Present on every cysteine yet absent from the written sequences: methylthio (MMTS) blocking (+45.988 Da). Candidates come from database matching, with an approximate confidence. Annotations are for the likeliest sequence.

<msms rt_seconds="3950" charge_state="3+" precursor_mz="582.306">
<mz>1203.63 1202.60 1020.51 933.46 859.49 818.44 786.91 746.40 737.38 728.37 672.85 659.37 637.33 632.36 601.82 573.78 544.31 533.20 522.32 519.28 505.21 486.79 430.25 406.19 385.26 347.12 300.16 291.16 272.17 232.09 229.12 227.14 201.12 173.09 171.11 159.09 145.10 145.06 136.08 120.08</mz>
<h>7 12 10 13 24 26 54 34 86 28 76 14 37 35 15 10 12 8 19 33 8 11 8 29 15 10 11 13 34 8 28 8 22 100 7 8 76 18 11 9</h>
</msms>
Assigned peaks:
272.17,y2 +PR
385.26,y3 +L
522.32,y4 +H
659.37,y5 +H
746.40,y6 +S
859.49,y7 +I
430.25,y7++
486.79,y8++ +I
544.31,y9++ +D
601.82,y10++ +D
637.33,y11++ +A
672.85,y12++ +A
786.91,y14++ +VE
173.09,b2 +TA
737.38,b14++
728.37,b14-H2O++
145.10,a2
171.11,internal AV
201.12,internal IS
229.12,internal VE
300.16,internal AVE
Peptide matches:
#1 TAVEAADDIISHHLPR - high, 99%
Mods: none
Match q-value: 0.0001
Order taken from the database: T1-A2, V3-E4, P15-R16

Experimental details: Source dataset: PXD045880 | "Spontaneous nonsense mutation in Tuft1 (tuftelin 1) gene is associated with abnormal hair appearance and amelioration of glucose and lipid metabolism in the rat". The sample material stems from Rattus norvegicus. Sample details: strain: BXH6 recombinant inbred; material: liver; genotype: wild type. Proteins were subjected to digestion with trypsin. Recorded with HCD fragmentation (instrument: Orbitrap Exploris 480).